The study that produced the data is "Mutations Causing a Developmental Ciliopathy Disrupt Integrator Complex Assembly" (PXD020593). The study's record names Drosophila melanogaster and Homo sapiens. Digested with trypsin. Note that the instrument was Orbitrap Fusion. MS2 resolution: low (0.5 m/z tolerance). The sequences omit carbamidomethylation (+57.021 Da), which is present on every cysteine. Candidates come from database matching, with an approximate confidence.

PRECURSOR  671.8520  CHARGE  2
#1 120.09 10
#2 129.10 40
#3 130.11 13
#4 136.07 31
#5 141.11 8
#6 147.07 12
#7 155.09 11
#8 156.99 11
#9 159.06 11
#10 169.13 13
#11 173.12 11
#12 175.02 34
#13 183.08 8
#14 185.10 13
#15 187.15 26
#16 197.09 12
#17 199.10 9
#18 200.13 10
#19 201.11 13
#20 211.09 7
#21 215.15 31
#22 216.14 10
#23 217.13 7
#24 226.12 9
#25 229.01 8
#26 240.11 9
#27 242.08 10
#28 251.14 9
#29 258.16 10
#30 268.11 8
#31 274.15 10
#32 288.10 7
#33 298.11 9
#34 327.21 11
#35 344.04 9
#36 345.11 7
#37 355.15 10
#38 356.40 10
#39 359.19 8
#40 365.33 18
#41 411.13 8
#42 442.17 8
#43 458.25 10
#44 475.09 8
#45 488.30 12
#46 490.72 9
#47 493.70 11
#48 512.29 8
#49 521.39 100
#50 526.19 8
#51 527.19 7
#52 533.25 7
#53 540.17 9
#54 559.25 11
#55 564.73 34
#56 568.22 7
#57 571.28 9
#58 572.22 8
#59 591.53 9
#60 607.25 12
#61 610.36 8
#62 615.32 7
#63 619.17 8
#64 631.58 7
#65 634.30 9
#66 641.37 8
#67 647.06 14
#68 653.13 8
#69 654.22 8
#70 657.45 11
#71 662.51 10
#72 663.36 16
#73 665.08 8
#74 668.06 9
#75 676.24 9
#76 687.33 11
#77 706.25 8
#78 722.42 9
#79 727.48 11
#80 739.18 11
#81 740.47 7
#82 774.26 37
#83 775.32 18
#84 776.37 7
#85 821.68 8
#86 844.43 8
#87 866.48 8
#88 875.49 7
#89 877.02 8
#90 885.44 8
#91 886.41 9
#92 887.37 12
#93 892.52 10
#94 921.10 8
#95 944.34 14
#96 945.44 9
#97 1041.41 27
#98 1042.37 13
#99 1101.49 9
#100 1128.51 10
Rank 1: DVSPGISQAEIAR (low) or DVSPGLSQAEIAR (low)
The sequence fits with Ile and with Leu.
Measured neutral mass: 1341.689 Da
Ions assigned, taking the likeliest candidate:
| m/z | ion |
|---|---|
| 521.39 | y(10) 2+ |
| 774.26 | y(7) |
| 564.73 | y(11) 2+ |
| 175.02 | y(1) |
| 215.15 | b(2) |
| 1041.41 | y(10) |
| 187.15 | a(2) |
| 775.32 | y(7) isotope |
| 944.34 | y(9) |
| 1042.37 | y(10) isotope |
| 197.09 | b(2)-H2O |
| 488.30 | y(4) |
| 887.37 | y(8) |
| 559.25 | y(5) |
| 687.33 | y(6) |
| 156.99 | y(1)-H2O |
| 1128.51 | y(11) |
| 274.15 | a(3) |
| 945.44 | y(9) isotope |
| 359.19 | y(3) |
| 229.01 | y(2)-NH3 |